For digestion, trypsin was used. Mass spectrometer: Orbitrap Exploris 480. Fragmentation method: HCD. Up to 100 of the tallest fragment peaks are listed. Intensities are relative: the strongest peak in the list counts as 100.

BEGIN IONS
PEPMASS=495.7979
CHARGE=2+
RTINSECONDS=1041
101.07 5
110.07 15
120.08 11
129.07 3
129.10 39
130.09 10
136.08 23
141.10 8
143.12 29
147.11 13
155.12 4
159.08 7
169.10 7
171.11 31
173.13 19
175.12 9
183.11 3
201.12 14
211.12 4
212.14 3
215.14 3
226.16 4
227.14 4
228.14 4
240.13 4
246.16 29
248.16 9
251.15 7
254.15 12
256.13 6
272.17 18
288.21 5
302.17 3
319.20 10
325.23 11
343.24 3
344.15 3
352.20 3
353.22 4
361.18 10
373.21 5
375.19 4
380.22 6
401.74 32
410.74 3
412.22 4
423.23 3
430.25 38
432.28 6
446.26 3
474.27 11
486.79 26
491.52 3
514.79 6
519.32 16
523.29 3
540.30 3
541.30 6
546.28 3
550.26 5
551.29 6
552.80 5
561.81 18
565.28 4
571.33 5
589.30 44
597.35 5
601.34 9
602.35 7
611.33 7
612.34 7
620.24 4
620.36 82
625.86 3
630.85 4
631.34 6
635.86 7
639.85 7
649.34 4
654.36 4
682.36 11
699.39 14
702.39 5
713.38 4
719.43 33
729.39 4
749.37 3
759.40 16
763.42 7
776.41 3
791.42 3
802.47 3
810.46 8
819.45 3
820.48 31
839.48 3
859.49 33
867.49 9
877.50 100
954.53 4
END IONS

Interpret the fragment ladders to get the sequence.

Given a precursor m/z of 495.7979 and a charge of 2+, the neutral mass equals 989.581 Da.

y ladder from the C-terminus, baseline water + proton = 19.018:
y1 147.11: +128.09 = K
y2 248.16: +101.05 = T
y3 319.20: +71.04 = A
y4 432.28: +113.08 = L/I
y5 519.32: +87.04 = S
y6 620.36: +101.04 = T
y7 719.43: +99.07 = V
y8 820.48: +101.05 = T
y9 877.50: +57.02 = G
The last y ion falls 113.09 short of MH+, which corresponds to L/I

The peptide in the match is IGTVTSLATK, at 989.576 Da by calculation. These steps cannot tell L from I.

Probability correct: 99%
Fragment assignments:
mz,ion
877.50,y(9)
620.36,y(6)
129.10,y(1)-H2O
430.25,y(9)-H2O++
719.43,y(7)
859.49,y(9)-H2O
401.74,y(8)-H2O++
820.48,y(8)
171.11,b(2)
143.12,a(2)
486.79,prec-H2O++
173.13,TV-CO internal
519.32,y(5)
201.12,TV internal
147.11,y(1)
254.15,b(3)-H2O
319.20,y(3)
130.09,y(1)-NH3
248.16,y(2)
159.08,GT internal
541.30,b(6)-H2O
432.28,y(4)
353.22,b(4)-H2O
302.17,y(3)-NH3
183.11,TV-H2O internal
802.47,y(8)-H2O
410.74,y(8)++